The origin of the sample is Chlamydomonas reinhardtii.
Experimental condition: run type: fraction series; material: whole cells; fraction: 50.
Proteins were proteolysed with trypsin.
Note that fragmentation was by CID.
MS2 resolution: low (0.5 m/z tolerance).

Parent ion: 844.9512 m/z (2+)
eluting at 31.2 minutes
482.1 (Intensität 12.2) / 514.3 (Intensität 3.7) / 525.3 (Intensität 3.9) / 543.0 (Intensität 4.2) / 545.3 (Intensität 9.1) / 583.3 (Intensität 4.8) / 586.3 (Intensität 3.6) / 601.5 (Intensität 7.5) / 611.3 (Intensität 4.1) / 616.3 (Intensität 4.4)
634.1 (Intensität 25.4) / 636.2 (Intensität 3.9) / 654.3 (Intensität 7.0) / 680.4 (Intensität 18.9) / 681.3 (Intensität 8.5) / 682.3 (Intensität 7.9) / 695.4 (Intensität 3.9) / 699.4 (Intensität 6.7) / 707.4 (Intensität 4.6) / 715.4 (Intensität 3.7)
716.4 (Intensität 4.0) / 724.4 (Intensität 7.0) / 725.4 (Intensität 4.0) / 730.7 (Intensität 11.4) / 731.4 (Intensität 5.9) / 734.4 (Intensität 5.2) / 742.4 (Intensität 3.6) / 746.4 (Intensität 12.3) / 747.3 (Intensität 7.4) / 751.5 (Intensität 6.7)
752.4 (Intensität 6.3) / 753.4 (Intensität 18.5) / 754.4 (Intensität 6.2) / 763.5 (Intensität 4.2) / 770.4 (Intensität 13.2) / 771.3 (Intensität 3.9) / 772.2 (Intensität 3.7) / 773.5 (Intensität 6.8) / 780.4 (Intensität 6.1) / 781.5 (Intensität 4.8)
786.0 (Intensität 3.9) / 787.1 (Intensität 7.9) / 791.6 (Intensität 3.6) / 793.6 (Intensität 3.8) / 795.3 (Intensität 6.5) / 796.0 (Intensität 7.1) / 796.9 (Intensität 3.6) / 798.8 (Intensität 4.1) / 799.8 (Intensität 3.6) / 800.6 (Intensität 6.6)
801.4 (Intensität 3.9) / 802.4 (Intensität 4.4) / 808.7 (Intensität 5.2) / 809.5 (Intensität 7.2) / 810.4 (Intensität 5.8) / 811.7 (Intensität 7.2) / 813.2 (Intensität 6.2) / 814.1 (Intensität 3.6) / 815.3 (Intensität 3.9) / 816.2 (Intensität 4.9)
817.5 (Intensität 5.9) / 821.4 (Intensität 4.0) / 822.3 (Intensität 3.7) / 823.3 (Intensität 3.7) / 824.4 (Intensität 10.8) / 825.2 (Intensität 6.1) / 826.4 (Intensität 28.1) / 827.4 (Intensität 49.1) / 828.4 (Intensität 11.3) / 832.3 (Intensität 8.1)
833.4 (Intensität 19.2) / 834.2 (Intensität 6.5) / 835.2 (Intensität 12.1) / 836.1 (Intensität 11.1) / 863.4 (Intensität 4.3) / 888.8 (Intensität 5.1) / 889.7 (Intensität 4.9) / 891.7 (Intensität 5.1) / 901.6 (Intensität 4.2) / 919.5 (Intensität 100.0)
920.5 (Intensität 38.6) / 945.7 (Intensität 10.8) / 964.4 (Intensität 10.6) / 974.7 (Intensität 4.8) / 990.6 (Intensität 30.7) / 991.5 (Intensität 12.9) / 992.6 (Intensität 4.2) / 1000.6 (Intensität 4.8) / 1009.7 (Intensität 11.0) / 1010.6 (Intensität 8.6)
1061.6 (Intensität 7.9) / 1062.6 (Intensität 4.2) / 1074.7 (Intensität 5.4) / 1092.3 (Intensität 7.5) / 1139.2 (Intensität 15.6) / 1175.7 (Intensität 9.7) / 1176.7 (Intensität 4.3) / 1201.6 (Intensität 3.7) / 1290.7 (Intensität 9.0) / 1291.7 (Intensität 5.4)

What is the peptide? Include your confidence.
LDAVDNAAPAAPLHSVK 0.99

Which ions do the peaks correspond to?
514.3  b_5
583.3  y_5
611.3  b_6-NH3
680.4  y_6
699.4  b_7
734.4  y_7-NH3
751.5  y_7
753.4  b_8-NH3
754.4  b_8-NH3 13C
770.4  b_8
771.3  b_8 13C
901.6  y_9-H2O
919.5  y_9
920.5  y_9 13C
990.6  y_10
1061.6  y_11
1062.6  y_11 13C
1175.7  y_12
1176.7  y_12 13C
1290.7  y_13
1291.7  y_13 13C